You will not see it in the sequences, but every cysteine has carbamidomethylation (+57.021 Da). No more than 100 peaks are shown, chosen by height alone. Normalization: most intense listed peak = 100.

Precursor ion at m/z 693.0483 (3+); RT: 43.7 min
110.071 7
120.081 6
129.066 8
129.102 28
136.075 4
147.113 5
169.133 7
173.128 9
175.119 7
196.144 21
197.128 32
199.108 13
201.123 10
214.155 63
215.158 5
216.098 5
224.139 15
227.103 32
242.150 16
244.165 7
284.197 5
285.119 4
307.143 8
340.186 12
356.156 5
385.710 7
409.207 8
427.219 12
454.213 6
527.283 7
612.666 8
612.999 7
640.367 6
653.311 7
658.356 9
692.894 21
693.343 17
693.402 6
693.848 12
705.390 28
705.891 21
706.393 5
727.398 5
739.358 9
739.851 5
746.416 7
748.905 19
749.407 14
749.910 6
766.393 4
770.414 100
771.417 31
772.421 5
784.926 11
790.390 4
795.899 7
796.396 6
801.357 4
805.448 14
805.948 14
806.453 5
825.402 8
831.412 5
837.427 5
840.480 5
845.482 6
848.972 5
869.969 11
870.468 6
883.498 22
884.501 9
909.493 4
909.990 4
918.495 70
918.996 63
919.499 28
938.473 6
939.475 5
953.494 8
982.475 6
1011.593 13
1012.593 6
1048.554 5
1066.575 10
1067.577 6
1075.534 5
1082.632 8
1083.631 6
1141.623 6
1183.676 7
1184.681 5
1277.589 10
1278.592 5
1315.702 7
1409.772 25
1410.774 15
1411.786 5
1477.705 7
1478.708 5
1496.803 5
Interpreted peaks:
y1+ +R	175.119
y6+	770.414
y6++	385.710
y7+ +I	883.498
y8+ +K	1011.593
y9+ +A	1082.632
y10+ +T	1183.676
y12+ +PE	1409.772
y12++	705.390
y13+ +S	1496.803
y13++	748.905
y14++ +L	805.448
y15++ +E	869.969
y16++ +P	918.495
y16+++	612.666
b2+ +QL	242.150
y16-H2O++	909.493
b2-H2O+	224.139
a2+	214.155
internal PE-CO	199.108
internal PE	227.103
internal LPE	340.186
internal PELS	427.219
internal PETAK	527.283
internal PETAKI	640.367
a2+ isotope	215.158
y16+++ isotope	612.999
y12++ isotope	705.891
y12++ 2nd isotope	706.393
y13++ isotope	749.407
y13++ 2nd isotope	749.910
y6+ isotope	771.417
y6+ 2nd isotope	772.421
y14++ isotope	805.948
y14++ 2nd isotope	806.453
y15++ isotope	870.468
y7+ isotope	884.501
y16-H2O++ isotope	909.990
y16++ isotope	918.996
y16++ 2nd isotope	919.499
y8+ isotope	1012.593
y9+ isotope	1083.631
y10+ isotope	1184.681
y12+ isotope	1410.774
y12+ 2nd isotope	1411.786
Best match: QLPELSPETAKIPLQQER
ID confidence: confident, 99%
Modifications: none
Formula: C91H153N25O30
Precursor mass error: +0.7 ppm
Intensity explained: 64%
Bonds covered: 11 of 17
Protein match: Isoform 10 of Sorbin and SH3 domain-containing protein 2 (SORBS2, O94875-10)
Protein positions: 131-148
Looks chimeric with: ISNTAISISDHTALAQFCK (3+, m/z 693.02): y1+ 147.113, b2+ 201.123, y2+ 307.143, y3+ 454.213, y5+ 653.311, y6+ 766.393, y7+ 837.427, y8+ 938.473, y9+ 1075.534, y11+ 1277.589, y13+ 1477.705

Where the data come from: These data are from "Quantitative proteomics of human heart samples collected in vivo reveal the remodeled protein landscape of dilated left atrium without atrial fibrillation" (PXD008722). Sample origin: Homo sapiens. Conditions of this sample: material: right atrium biopsy; clinical group: mitral valve regurgitation; fraction: 5. Digested with trypsin. These are HCD spectra acquired on Q Exactive.